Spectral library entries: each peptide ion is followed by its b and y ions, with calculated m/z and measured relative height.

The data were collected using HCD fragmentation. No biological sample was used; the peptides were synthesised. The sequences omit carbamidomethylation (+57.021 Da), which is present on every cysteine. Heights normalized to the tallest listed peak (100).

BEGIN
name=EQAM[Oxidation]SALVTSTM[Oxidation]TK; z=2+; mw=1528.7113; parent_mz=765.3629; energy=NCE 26
147.113 : 4% (y1)
248.160 : 7% (y2)
258.108 : 28% (b2)
329.146 : 13% (b3)
392.199 : 1% (y7^2+)
395.196 : 9% (y3)
476.181 : 7% (b4)
496.244 : 13% (y4)
563.213 : 3% (b5)
583.276 : 34% (y5)
601.294 : 8% (y11^2+)
634.250 : 8% (b6)
636.812 : 10% (y12^2+)
684.323 : 100% (y6)
700.842 : 2% (y13^2+)
747.334 : 15% (b7)
783.392 : 71% (y7)
846.403 : 5% (b8)
896.476 : 58% (y8)
947.450 : 1% (b9)
967.513 : 25% (y9)
1054.545 : 49% (y10)
1201.580 : 12% (y11)
1272.617 : 19% (y12)
1383.613 : 1% (b13)
END

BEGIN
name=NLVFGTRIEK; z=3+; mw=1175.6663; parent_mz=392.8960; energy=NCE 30
147.113 : 35% (y1)
228.134 : 19% (b2)
323.698 : 2% (y5^2+)
327.203 : 6% (b3)
352.208 : 49% (y6^2+)
389.239 : 2% (y3)
425.743 : 100% (y7^2+)
475.277 : 20% (y8^2+)
531.293 : 12% (b5)
646.388 : 12% (y5)
703.410 : 84% (y6)
850.478 : 51% (y7)
END

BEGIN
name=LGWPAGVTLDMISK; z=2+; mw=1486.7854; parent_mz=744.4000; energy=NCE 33
147.113 : 15% (y1)
171.113 : 8% (b2)
234.145 : 23% (y2)
347.229 : 8% (y3)
357.192 : 19% (b3)
454.245 : 8% (b4)
478.269 : 16% (y4)
482.263 : 3% (y9^2+)
525.282 : 2% (b5)
566.308 : 96% (y11^2+)
582.303 : 2% (b6)
593.296 : 12% (y5)
659.347 : 12% (y12^2+)
681.372 : 2% (b7)
706.380 : 12% (y6)
807.428 : 47% (y7)
906.496 : 10% (y8)
963.518 : 44% (y9)
1010.531 : 1% (b10)
1034.555 : 36% (y10)
1131.608 : 100% (y11)
1374.709 : 4% (y13)
END

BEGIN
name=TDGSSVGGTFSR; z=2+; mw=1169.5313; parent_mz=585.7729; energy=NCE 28
175.119 : 3% (y1)
217.082 : 27% (b2)
262.151 : 3% (y2)
274.103 : 12% (b3)
361.135 : 6% (b4)
362.193 : 1% (y7^2+)
405.709 : 1% (y8^2+)
409.219 : 4% (y3)
448.167 : 3% (b5)
449.225 : 1% (y9^2+)
477.736 : 1% (y10^2+)
510.267 : 4% (y4)
535.249 : 1% (y11^2+)
547.236 : 3% (b6)
567.289 : 15% (y5)
604.257 : 1% (b7)
624.310 : 100% (y6)
661.279 : 1% (b8)
723.378 : 27% (y7)
810.410 : 30% (y8)
897.442 : 9% (y9)
954.464 : 27% (y10)
1069.491 : 3% (y11)
END

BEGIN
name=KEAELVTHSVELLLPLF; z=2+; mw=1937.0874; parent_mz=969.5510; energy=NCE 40
166.086 : 22% (y1)
258.145 : 10% (b2)
279.170 : 85% (y2)
329.182 : 7% (b3)
376.223 : 99% (y3)
454.745 : 11% (b8^2+)
458.225 : 7% (b4)
498.261 : 44% (b9^2+)
547.796 : 17% (b10^2+)
571.309 : 13% (b5)
612.317 : 100% (b11^2+)
668.859 : 30% (b12^2+)
670.377 : 19% (b6)
771.425 : 16% (b7)
908.484 : 22% (b8)
995.516 : 17% (b9)
1094.584 : 12% (b10)
1223.627 : 18% (b11)
1336.711 : 17% (b12)
1449.795 : 7% (b13)
END

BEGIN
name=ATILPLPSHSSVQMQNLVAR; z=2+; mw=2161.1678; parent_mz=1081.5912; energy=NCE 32
173.092 : 7% (b2)
175.119 : 11% (y1)
246.156 : 9% (y2)
286.176 : 35% (b3)
345.224 : 5% (y3)
399.260 : 19% (b4)
458.309 : 4% (y4)
496.313 : 18% (b5)
572.352 : 6% (y5)
609.397 : 4% (b6)
685.354 : 24% (y12^2+)
700.410 : 6% (y6)
728.870 : 4% (y13^2+)
777.396 : 100% (y14^2+)
831.451 : 8% (y7)
833.938 : 10% (y15^2+)
882.465 : 65% (y16^2+)
939.007 : 23% (y17^2+)
959.509 : 19% (y8)
995.549 : 3% (y18^2+)
1058.578 : 8% (y9)
1145.609 : 25% (y10)
1232.642 : 41% (y11)
1369.700 : 15% (y12)
1456.733 : 10% (y13)
1553.785 : 96% (y14)
1590.831 : 3% (b15)
1666.869 : 10% (y15)
1763.922 : 81% (y16)
1877.006 : 4% (y17)
END

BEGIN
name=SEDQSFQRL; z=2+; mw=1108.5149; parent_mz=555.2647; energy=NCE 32
132.102 : 1% (y1)
217.082 : 65% (b2)
282.169 : 1% (y4^2+)
288.203 : 24% (y2)
332.109 : 19% (b3)
389.714 : 1% (y6^2+)
416.262 : 27% (y3)
447.227 : 1% (y7^2+)
460.167 : 4% (b4)
489.717 : 1% (b8^2+)
547.199 : 2% (b5)
563.330 : 45% (y4)
650.362 : 100% (y5)
694.268 : 1% (b6)
778.421 : 42% (y6)
893.448 : 84% (y7)
978.428 : 1% (b8)
1022.490 : 2% (y8)
END

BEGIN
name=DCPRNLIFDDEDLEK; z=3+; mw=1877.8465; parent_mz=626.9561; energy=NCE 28
147.113 : 5% (y1)
276.065 : 20% (b2)
276.155 : 5% (y2)
322.134 : 5% (b5^2+)
378.677 : 44% (b6^2+)
389.239 : 7% (y3)
432.185 : 1% (y7^2+)
435.219 : 8% (b7^2+)
504.266 : 6% (y4)
505.719 : 14% (y8^2+)
508.753 : 1% (b8^2+)
529.219 : 1% (b4)
562.261 : 1% (y9^2+)
566.266 : 1% (b9^2+)
633.309 : 10% (y5)
643.262 : 21% (b5)
748.336 : 24% (y6)
753.875 : 1% (y12^2+)
756.346 : 83% (b6)
802.402 : 75% (y13^2+)
863.363 : 45% (y7)
869.430 : 38% (b7)
882.417 : 1% (y14^2+)
1010.431 : 100% (y8)
1016.498 : 2% (b8)
1123.515 : 5% (y9)
1131.525 : 1% (b9)
1350.642 : 1% (y11)
END

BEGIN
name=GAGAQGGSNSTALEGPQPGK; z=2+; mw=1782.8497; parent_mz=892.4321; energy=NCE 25
186.087 : 6% (b3)
257.124 : 25% (b4)
301.187 : 100% (y3)
385.183 : 26% (b5)
526.298 : 19% (y5)
583.320 : 73% (y6)
586.258 : 7% (b8)
700.301 : 11% (b9)
712.362 : 39% (y7)
764.374 : 35% (y16^2+)
825.446 : 27% (y8)
828.403 : 24% (y18^2+)
896.484 : 25% (y9)
959.418 : 7% (b12)
997.531 : 17% (y10)
1072.502 : 8% (b13)
1084.563 : 20% (y11)
1198.606 : 18% (y12)
1201.544 : 19% (b14)
1285.638 : 15% (y13)
1342.660 : 25% (y14)
1399.681 : 73% (y15)
1483.677 : 26% (b17)
1527.740 : 8% (y16)
END

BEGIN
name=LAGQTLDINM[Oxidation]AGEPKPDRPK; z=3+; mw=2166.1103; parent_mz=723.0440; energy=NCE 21
147.113 : 1% (y1)
185.128 : 39% (b2)
242.150 : 8% (b3)
244.166 : 2% (y2)
370.208 : 32% (b4)
400.267 : 4% (y3)
419.251 : 8% (y7^2+)
471.256 : 16% (b5)
483.772 : 3% (y8^2+)
512.283 : 2% (y9^2+)
547.801 : 2% (y10^2+)
584.340 : 14% (b6)
612.346 : 5% (y5)
621.319 : 4% (y11^2+)
678.340 : 26% (y12^2+)
699.367 : 9% (b7)
734.882 : 28% (y13^2+)
792.396 : 89% (y14^2+)
812.451 : 3% (b8)
837.494 : 4% (y7)
848.938 : 74% (y15^2+)
884.433 : 2% (b17^2+)
899.462 : 100% (y16^2+)
963.491 : 11% (y17^2+)
992.002 : 56% (y18^2+)
1027.520 : 10% (y19^2+)
1330.631 : 2% (b13)
END

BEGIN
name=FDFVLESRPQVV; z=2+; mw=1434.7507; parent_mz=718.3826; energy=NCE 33
118.086 : 1% (y1)
217.155 : 3% (y2)
263.103 : 52% (b2)
343.203 : 1% (y6^2+)
345.213 : 1% (y3)
410.171 : 54% (b3)
442.266 : 9% (y4)
509.239 : 8% (b4)
598.367 : 8% (y5)
622.324 : 1% (b5)
685.399 : 39% (y6)
751.366 : 1% (b6)
814.442 : 57% (y7)
927.526 : 100% (y8)
994.499 : 8% (b8)
1026.594 : 26% (y9)
1173.663 : 10% (y10)
1219.611 : 3% (b10)
1288.690 : 3% (y11)
1318.679 : 1% (b11)
END

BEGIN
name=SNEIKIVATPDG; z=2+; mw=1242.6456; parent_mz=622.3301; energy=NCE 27
191.066 : 2% (y2)
202.082 : 8% (b2)
288.119 : 100% (y3)
331.125 : 11% (b3)
389.167 : 12% (y4)
444.209 : 6% (b4)
460.204 : 2% (y5)
478.774 : 1% (b9^2+)
559.272 : 1% (y6)
572.304 : 1% (b5)
584.814 : 1% (b11^2+)
685.388 : 7% (b6)
784.456 : 10% (b7)
800.451 : 5% (y8)
855.493 : 10% (b8)
913.535 : 4% (y9)
956.541 : 34% (b9)
1042.578 : 4% (y10)
END